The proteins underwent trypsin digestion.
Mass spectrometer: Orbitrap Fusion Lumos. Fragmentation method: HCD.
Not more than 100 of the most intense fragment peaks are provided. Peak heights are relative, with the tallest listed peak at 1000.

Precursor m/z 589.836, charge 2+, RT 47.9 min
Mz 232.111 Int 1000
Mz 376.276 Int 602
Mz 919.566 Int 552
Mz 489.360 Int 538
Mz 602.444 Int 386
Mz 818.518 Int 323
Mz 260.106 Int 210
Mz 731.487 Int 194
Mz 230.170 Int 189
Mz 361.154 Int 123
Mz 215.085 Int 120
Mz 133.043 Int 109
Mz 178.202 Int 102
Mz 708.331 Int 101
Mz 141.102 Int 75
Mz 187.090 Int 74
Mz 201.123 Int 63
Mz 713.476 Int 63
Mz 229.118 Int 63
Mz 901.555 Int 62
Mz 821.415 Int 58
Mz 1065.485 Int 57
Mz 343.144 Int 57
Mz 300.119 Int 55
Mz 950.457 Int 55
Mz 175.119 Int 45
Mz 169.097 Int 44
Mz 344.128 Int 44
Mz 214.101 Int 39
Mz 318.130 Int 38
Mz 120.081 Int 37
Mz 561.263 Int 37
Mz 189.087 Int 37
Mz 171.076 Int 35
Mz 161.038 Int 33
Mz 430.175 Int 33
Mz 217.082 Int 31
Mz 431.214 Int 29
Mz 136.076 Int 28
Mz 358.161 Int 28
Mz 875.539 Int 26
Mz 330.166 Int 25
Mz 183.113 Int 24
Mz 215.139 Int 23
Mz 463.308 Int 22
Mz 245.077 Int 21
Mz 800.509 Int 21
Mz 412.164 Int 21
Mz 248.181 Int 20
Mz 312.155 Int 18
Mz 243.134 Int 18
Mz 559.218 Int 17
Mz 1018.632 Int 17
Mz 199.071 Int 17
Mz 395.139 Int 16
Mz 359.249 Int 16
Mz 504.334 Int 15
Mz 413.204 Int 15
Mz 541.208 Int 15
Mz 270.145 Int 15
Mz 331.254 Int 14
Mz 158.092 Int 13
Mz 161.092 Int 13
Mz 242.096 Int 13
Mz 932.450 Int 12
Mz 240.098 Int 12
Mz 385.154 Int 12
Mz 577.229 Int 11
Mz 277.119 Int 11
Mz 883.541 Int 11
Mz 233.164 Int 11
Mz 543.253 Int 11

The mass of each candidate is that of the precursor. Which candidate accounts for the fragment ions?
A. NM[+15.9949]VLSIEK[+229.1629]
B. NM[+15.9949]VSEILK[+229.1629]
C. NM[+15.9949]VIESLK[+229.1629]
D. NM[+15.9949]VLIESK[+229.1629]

Option: B; peptide: NM[+15.9949]VSEILK[+229.1629]. How many b and y ions match? 4 for A, 7 for B, 4 for C and 4 for D.

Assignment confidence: 99%
Labelled peaks: 376.276: y1 +K[+229.1629]; 489.360: y2 +L; 602.444: y3 +I; 731.487: y4 +E; 818.518: y5 +S; 361.154: b3 +NM[+15.9949]V; 577.229: b5 +SE; 359.249: y1-NH3; 713.476: y4-H2O; 800.509: y5-H2O; 343.144: b3-H2O; 344.128: b3-NH3; 430.175: b4-H2O; 559.218: b5-H2O; 312.155: int SEI-H2O; 330.166: int SEI; 230.170: intact tag